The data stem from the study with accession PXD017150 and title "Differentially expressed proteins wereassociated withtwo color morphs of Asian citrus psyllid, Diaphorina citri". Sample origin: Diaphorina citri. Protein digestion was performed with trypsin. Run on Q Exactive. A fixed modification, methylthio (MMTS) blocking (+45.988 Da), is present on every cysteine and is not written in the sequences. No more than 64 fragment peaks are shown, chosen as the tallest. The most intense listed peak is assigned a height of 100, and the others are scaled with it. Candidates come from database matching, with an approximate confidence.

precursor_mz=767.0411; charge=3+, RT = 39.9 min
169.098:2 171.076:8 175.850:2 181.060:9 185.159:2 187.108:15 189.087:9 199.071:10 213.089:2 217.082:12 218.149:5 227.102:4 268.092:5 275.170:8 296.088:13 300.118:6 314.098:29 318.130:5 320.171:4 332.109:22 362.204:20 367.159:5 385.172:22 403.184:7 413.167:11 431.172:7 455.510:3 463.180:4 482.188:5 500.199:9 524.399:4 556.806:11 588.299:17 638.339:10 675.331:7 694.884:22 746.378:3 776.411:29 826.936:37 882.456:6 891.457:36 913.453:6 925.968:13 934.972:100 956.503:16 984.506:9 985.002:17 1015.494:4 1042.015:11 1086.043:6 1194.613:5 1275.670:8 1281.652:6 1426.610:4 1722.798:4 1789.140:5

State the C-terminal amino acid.
K (lysine).

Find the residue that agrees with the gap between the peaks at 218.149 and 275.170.
Peak-to-peak difference 57.021; matches glycine (G), residue mass 57.021.

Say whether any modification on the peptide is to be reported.
The answer is no.

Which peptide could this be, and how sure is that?
ESDVSETYIYRPLASPESGAK (very strong, 99%)

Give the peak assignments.
y17++ 934.972 | y15++ 826.936 | y16++ 891.457 | b3-H2O+ 314.098 | y14++ 776.411 | b3+ 332.109 | int ASPE 385.172 | y13++ 694.884 | y4+ 362.204 | y18++ iso1 985.002 | y6+ 588.299 | y10+ 956.503 | int VS 187.108 | y17-H2O++ 925.968 | b2+ 217.082 | b4-H2O+ 413.167 | y11++ 556.806 | y19++ 1042.015 | b2-H2O+ 199.071 | y12++ 638.339 | a2+ 189.087 | y18++ 984.506 | b5-H2O+ 500.199 | y12+ 1275.670 | y3+ 275.170 | y7+ 675.331 | a4+ 403.184 | b4+ 431.172 | y16-H2O++ 882.456 | int SET-H2O 300.118 | y2+ 218.149 | int SET 318.130 | int PE 227.102 | int YR 320.171 | int VS-H2O 169.098